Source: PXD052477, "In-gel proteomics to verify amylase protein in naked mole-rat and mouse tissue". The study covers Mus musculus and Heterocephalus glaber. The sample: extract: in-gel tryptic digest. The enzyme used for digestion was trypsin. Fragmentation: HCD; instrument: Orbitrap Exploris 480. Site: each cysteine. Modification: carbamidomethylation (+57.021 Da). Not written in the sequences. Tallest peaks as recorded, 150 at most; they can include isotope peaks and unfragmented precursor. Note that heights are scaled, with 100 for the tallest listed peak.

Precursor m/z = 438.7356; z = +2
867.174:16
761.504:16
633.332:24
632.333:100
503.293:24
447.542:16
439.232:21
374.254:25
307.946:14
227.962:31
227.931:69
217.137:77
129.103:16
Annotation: 129.103 y(1)-H2O+ | 217.137 a(2)+ | 374.254 y(3)+ | 503.293 y(4)+ | 632.333 y(5)+ | 633.332 y(5)+ M+1
Ranked matches:
* MIEEARK (confidence 0.98)
Modified residues: none | Protein: Glutathione S-transferase (LOC101714852, G5BC72) | Protein's organism: Heterocephalus glaber | Residues whose order the peaks leave open: M1-I2, A5-K7